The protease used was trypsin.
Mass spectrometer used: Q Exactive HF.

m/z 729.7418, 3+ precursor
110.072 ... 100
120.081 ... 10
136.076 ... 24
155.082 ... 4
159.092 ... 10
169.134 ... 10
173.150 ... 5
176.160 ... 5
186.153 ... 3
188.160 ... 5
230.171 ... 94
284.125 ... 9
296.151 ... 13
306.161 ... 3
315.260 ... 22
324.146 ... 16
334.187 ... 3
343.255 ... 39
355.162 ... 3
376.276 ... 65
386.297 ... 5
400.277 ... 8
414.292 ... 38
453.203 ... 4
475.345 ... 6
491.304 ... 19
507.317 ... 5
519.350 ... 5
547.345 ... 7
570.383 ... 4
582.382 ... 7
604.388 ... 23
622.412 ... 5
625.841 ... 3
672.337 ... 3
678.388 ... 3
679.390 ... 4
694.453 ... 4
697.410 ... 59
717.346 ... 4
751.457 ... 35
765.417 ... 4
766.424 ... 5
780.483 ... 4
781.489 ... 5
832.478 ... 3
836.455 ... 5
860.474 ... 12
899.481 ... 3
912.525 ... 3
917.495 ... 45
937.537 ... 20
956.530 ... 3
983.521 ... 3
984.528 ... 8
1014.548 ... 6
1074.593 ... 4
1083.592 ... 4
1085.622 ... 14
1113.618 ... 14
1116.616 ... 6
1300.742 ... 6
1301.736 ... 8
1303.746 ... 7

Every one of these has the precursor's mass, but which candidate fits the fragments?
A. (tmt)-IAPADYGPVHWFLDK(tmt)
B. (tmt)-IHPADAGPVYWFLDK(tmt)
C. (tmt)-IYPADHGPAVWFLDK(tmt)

(tmt)-IAPADYGPVHWFLDK(tmt), listed as A.

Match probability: 0.99
Fragment annotation:
  376.276 y1
  491.304 y2
  604.388 y3
  751.457 y4
  937.537 y5
  1074.593 y6
  343.255 b1
  414.292 b2
  582.382 b4
  697.410 b5
  860.474 b6
  917.495 b7
  1014.548 b8
  1113.618 b9
  625.841 b10²⁺
  899.481 b7-H2O
  315.260 a1
  386.297 a2
  832.478 a6
  1085.622 a9
  155.082 int(GP)
  284.125 int(PAD)
  296.151 int(HW-CO)
  324.146 int(HW)
  334.187 int(PVH)
  355.162 int(APAD)
  110.072 immonium H
  120.081 immonium F
  136.076 immonium Y
  159.092 immonium W
  230.171 tag ion